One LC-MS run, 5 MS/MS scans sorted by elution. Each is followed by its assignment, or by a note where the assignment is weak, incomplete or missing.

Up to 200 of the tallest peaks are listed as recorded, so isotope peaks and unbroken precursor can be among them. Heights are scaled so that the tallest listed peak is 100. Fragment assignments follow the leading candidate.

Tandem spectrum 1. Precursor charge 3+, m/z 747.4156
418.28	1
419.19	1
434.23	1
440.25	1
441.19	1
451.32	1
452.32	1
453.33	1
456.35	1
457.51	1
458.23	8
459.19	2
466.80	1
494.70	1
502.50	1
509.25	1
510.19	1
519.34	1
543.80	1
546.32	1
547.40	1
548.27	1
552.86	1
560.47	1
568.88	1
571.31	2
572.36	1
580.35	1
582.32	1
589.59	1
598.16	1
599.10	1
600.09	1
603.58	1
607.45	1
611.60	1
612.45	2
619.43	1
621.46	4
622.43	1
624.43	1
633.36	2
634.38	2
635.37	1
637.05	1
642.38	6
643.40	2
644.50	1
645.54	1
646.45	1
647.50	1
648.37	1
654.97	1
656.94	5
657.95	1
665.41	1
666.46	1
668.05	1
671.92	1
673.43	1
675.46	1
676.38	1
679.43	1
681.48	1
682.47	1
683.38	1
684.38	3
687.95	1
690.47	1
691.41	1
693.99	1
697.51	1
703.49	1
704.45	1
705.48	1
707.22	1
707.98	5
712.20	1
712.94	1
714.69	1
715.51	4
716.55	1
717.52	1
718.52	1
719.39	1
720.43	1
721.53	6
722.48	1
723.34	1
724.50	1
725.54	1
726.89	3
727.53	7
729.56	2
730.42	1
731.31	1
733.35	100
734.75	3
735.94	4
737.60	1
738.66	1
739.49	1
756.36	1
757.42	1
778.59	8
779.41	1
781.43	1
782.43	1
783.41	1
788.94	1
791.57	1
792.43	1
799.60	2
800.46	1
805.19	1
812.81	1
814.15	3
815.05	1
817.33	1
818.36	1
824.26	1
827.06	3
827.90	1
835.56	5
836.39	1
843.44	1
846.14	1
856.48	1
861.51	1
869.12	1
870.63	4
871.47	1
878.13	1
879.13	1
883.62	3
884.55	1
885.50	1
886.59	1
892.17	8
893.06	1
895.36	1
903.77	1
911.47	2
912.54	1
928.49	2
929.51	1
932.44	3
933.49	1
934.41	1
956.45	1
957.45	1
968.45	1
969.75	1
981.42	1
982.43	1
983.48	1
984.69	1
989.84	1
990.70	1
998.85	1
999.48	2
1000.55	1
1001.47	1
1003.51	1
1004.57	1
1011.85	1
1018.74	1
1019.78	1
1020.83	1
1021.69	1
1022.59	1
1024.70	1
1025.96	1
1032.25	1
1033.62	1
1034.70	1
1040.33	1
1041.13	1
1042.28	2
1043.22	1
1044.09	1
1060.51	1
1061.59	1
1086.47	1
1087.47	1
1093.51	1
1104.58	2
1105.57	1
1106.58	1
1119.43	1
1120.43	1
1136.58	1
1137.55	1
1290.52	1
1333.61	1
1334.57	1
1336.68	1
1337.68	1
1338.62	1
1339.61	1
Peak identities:
- y4, 458.23
- y5, 571.31
- y6, 642.38
- b6, 932.44
- b8, 1104.58
- b9^2+, 621.46
- b10^2+, 656.94
- b11^2+, 721.53
- b13^2+, 835.56
- b14^2+, 892.17
- b9-18^2+, 612.45
- y4 13C, 459.19
- y5 13C, 572.36
- y6 13C, 643.40
- b6 13C, 933.49
- b8 13C, 1105.57
Possible sequences:
* [TMTpro]-IQTGLDATHAER[Deamidated]AIPVSR, 0.90
PTMs: a TMTpro tag on the N-terminus and citrullination on R12
Matched intensity: 19%
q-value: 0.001
Source protein: Alpha-crystallin A chain (CRYAA, P02489)
Residues the ladder does not order: I1-D6, A7-T8, P15-R18

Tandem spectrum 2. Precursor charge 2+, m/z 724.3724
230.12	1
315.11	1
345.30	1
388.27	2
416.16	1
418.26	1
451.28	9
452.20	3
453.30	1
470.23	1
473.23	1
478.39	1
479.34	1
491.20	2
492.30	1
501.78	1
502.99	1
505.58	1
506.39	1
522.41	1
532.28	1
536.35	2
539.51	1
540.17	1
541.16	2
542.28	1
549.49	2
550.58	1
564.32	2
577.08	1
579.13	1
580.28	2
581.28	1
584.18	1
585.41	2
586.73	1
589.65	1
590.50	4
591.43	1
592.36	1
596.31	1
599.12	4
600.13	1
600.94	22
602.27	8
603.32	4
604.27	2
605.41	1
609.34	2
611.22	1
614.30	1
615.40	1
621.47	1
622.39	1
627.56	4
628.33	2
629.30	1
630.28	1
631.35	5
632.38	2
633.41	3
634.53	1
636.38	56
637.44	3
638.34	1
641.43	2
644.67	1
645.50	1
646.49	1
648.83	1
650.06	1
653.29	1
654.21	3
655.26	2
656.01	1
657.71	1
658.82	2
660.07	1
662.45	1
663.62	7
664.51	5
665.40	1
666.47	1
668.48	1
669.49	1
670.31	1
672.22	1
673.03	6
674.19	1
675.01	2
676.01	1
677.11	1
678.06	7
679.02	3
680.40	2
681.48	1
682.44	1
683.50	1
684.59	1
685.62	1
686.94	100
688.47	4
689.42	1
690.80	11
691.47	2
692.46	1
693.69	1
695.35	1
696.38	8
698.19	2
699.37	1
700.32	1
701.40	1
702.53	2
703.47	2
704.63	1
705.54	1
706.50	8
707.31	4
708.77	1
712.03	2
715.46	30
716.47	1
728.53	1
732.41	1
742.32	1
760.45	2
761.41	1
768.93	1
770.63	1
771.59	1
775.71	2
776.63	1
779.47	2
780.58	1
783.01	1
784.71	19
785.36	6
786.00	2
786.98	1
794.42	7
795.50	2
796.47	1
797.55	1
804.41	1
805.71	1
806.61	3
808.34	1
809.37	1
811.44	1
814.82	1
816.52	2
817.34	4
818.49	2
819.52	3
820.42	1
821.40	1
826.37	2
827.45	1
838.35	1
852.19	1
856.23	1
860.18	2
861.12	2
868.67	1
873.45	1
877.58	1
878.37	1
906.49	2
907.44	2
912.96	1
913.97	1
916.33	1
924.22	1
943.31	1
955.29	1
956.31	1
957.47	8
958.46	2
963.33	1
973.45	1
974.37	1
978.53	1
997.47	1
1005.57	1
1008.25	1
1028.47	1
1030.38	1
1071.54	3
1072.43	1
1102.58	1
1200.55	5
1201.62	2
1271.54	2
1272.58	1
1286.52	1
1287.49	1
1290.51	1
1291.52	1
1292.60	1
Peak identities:
- y5, 491.20
- y6, 654.21
- y7, 817.34
- b3, 631.35
- b4, 794.42
- b5, 957.47
- b6, 1071.54
- b7, 1200.55
- b8, 1271.54
- prec-18^2+, 715.46
- y5 13C, 492.30
- b3 13C, 632.38
- b4 13C, 795.50
- y7 13C, 818.49
- b5 13C, 958.46
- b6 13C, 1072.43
- b7 13C, 1201.62
- b8 13C, 1272.58
Possible sequences:
* [TMTpro]-INVYYNEATG, 0.99
PTMs: a TMTpro tag on the N-terminus
Matched intensity: 14%
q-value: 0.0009
Residues the ladder does not order: I1-V3, T9-G10

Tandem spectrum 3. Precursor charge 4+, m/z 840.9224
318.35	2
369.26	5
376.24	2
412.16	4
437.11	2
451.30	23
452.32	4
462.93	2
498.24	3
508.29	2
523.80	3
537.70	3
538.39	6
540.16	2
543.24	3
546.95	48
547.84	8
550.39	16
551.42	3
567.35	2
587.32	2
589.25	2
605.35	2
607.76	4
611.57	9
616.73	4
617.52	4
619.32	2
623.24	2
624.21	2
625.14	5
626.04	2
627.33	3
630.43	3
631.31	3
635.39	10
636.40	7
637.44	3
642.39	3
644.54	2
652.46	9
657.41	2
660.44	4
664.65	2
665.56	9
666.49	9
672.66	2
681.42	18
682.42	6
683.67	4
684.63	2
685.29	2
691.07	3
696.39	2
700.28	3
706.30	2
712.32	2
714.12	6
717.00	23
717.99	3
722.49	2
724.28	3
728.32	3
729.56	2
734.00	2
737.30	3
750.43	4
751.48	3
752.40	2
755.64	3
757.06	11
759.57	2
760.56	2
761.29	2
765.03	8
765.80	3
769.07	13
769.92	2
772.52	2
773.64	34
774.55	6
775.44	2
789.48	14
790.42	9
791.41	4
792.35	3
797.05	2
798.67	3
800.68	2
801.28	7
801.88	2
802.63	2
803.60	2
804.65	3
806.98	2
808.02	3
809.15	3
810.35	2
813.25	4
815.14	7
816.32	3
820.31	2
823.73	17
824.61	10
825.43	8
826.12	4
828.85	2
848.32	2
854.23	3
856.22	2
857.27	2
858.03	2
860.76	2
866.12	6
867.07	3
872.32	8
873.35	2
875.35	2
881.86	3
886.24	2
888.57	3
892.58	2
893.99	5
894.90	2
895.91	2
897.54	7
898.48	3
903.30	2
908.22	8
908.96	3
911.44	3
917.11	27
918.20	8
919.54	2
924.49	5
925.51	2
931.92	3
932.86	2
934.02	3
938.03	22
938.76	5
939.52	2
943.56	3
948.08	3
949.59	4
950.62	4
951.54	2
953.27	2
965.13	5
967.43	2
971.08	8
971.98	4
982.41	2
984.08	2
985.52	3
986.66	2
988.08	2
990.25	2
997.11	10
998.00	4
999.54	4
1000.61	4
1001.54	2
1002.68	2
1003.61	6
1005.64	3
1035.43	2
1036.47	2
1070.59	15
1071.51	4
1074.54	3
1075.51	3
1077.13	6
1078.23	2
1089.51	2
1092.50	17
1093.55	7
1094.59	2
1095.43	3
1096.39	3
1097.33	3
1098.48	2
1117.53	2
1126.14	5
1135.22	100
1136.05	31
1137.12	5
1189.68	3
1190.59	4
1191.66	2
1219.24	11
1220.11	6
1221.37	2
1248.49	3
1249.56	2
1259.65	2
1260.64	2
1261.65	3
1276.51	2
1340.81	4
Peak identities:
- y1, 451.30
- y2, 550.39
- y3, 681.42
- y5, 924.49
- y7, 1092.50
- y7^2+, 546.95
- y8^2+, 611.57
- b9^2+, 652.46
- b10^2+, 717.00
- b11^2+, 773.64
- b12^2+, 823.73
- b14^2+, 917.11
- b15^2+, 997.11
- b16^2+, 1070.59
- b17^2+, 1135.22
- b19^2+, 1219.24
- b14-18^2+ or y13^2+, 908.22
- y1 13C, 452.32
- y2 13C, 551.42
- y3 13C, 682.42
- y5 13C, 925.51
- y7 13C, 1093.55
Possible sequences:
* [TMTpro]-AYHEQLSVAEITN[Deamidated]AC[Carbamidomethyl]FEPAN[Deamidated]QMVK[TMTpro], 0.80
* [TMTpro]-AYHEQLSVAEITN[Deamidated]AC[Carbamidomethyl]FEPANQ[Deamidated]MVK[TMTpro], 0.05
The fragments leave the site open.

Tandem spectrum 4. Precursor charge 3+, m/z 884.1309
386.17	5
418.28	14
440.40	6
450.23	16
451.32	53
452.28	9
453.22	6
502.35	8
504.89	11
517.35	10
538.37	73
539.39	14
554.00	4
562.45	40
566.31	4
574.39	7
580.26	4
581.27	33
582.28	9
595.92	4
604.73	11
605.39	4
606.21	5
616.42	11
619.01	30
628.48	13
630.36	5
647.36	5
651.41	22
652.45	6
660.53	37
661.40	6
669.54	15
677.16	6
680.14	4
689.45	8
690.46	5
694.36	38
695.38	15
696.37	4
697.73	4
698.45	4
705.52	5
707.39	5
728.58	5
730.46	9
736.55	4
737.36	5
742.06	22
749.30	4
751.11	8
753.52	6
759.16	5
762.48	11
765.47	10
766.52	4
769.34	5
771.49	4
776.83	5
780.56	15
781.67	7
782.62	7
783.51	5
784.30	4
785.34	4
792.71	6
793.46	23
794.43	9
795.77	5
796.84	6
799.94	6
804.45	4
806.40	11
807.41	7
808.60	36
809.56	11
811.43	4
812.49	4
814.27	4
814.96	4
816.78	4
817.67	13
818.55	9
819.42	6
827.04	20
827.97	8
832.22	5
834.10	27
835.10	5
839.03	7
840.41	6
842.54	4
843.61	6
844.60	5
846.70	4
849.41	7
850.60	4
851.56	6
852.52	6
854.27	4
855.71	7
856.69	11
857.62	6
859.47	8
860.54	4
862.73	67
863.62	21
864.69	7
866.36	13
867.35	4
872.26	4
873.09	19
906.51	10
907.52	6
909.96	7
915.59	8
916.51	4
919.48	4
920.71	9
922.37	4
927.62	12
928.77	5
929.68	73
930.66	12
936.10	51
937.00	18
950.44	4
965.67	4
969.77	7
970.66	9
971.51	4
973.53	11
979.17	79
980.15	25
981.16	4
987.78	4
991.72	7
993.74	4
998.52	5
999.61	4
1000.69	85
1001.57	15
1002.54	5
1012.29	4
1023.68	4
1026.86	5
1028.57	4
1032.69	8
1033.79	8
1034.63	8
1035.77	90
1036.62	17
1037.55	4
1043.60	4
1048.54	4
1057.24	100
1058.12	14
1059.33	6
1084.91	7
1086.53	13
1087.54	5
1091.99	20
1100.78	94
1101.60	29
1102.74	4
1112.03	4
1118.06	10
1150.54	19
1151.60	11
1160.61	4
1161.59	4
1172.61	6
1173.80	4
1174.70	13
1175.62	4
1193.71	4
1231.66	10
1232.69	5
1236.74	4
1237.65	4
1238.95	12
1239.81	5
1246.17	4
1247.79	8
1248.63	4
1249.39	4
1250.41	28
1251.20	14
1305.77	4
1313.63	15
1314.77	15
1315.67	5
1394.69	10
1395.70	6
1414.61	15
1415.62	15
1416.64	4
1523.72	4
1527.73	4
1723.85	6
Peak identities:
- y1, 451.32
- y2, 538.37
- y3, 651.41
- y4, 780.56
- y5, 927.62
- y6, 998.52
- y8^2+, 628.48
- b3, 574.39
- b4, 689.45
- b8^2+, 581.27
- b11, 1523.72
- b12^2+, 827.04
- b13, 1723.85
- b13^2+, 862.73
- b14^2+, 936.10
- b15^2+, 1000.69
- b16^2+, 1057.24
- b17^2+, 1100.78
- b11^2+ or y4-18, 762.48
- y1 13C, 452.28
- y2 13C, 539.39
- y3 13C, 652.45
- b4 13C, 690.46
- y4 13C, 781.67
- y5 13C, 928.77
Possible sequences:
* [TMTpro]-GIVDQ[Deamidated]SQQAYQEAFEISK[TMTpro], 0.35
* [TMTpro]-GIVDQSQ[Deamidated]QAYQEAFEISK[TMTpro], 0.30
* [TMTpro]-GIVDQSQQAYQ[Deamidated]EAFEISK[TMTpro], 0.15
* [TMTpro]-IPIHNEDITYDELVLMM[Oxidation]QR, 0.05

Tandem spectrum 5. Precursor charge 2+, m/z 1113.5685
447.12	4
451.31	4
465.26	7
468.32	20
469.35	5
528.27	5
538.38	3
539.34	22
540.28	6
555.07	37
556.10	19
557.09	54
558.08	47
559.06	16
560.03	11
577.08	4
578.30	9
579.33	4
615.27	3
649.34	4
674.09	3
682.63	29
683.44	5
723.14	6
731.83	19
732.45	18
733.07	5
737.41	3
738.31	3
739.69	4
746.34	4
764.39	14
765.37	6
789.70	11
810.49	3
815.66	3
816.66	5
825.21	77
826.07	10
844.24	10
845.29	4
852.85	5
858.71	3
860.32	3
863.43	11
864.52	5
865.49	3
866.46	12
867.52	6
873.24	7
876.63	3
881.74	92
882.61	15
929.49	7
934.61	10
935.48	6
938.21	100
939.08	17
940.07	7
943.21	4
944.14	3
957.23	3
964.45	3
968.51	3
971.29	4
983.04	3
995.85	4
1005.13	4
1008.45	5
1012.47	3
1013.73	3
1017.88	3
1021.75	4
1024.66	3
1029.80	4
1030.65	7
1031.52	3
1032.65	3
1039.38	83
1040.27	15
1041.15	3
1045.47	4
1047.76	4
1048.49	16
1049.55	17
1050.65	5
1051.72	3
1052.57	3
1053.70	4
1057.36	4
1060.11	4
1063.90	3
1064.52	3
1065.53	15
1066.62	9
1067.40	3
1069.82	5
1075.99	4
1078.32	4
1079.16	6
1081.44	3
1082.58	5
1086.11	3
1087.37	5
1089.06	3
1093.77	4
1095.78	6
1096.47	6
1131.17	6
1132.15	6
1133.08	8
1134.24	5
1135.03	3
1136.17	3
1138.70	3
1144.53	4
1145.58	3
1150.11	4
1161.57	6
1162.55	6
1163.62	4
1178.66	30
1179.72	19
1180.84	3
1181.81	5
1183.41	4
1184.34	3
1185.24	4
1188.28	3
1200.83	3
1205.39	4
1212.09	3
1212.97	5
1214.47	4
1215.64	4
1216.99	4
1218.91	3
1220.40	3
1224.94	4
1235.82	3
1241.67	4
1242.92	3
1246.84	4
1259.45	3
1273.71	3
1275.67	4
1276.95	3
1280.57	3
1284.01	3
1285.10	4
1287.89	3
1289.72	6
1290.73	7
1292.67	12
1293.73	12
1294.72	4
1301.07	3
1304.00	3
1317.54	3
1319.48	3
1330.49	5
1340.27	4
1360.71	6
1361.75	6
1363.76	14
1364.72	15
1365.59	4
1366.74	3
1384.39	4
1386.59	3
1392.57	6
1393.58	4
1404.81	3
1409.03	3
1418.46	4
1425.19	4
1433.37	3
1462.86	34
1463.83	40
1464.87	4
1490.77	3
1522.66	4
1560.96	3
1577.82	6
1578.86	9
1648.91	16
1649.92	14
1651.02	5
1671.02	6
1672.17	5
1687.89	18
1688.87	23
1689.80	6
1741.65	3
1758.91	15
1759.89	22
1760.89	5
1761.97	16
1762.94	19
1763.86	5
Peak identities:
- y4, 465.26
- y5, 578.30
- y6, 649.34
- y7, 764.39
- y8, 863.43
- y9, 934.61
- y10, 1048.49
- y12, 1289.72
- y13, 1360.71
- y16, 1687.89
- y17, 1758.91
- b1, 468.32
- b2, 539.34
- b4, 737.41
- b5, 866.46
- b7, 1065.53
- b8, 1178.66
- b9, 1292.67
- b10, 1363.76
- b11, 1462.86
- b12, 1577.82
- b13, 1648.91
- b14, 1761.97
- y7-18, 746.34
- b9-17, 1275.67
- b1 13C, 469.35
- b2 13C, 540.28
- y5 13C, 579.33
- y7 13C, 765.37
- y8 13C, 864.52
- b5 13C, 867.52
- y9 13C, 935.48
- b7 13C, 1066.62
- b8 13C, 1179.72
- b9 13C, 1293.73
- y13 13C, 1361.75
- b13 13C, 1649.92
- b14 13C, 1762.94
Possible sequences:
* [TMTpro]-YAPTEAQLNAVDALIDSM, 0.99
PTMs: a TMTpro tag on the N-terminus
Matched intensity: 25%
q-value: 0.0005
Source protein: X-ray repair cross-complementing protein 5 (XRCC5, P13010)
Residues the ladder does not order: P3-T4, I15-M18

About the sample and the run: Sample from Homo sapiens. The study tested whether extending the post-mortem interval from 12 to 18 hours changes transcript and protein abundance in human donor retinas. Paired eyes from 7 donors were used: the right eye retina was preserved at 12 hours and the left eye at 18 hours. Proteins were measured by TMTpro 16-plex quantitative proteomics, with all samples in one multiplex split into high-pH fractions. Conditions of this sample: material: retina (macular punch inferior to fovea); mixed in multiplex: post-mortem interval 12 h and 18 h, 7 donors; fraction: high pH fraction 22% acetonitrile. The protein sample was treated with trypsin for digestion. Measured on Orbitrap Eclipse (CID). The fragment scans are low resolution (about ±0.5 m/z).